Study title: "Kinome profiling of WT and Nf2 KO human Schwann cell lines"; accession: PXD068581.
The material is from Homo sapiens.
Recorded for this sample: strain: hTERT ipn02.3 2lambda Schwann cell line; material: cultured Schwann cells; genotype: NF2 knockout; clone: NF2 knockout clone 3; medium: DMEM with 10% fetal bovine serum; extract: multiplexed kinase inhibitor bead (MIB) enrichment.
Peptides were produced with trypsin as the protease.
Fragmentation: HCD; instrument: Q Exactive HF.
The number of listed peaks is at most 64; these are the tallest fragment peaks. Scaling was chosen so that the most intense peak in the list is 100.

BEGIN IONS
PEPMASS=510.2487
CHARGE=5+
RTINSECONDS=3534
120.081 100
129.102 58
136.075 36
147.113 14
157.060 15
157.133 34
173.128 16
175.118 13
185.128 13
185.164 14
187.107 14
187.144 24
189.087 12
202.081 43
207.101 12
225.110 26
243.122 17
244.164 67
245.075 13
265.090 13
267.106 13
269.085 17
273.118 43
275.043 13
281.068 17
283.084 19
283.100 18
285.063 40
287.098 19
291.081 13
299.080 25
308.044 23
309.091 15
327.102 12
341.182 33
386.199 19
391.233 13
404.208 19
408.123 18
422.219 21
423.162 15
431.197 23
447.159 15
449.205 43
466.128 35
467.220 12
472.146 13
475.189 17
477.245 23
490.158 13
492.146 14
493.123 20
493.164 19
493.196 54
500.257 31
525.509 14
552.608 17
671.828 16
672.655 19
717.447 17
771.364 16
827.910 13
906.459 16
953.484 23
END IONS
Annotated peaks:
| m/z | ion |
|---|---|
| 147.113 | y(1) +K |
| 244.164 | y(2) +P |
| 391.233 | y(3) +F |
| 953.484 | y(8) |
| 477.245 | y(8) 2+ |
| 771.364 | y(14) 2+ |
| 827.910 | y(15) 2+ +L |
| 202.081 | b(2) +SN |
| 273.118 | b(3) +A |
| 386.199 | b(4) +I |
| 129.102 | y(1)-H2O |
| 120.081 | immonium F |
Proposed peptide: SNAIFGM(+15.99)GVLAEHGGHPAQEHFPK 90%
Elemental formula: C113H167N33O33S
Theoretical neutral mass: 2546.2125 Da
From protein: Importin-4 (IPO4, Q8TEX9)
Protein positions: 917-940
Species: Homo sapiens
Measured neutral mass: 2546.207 Da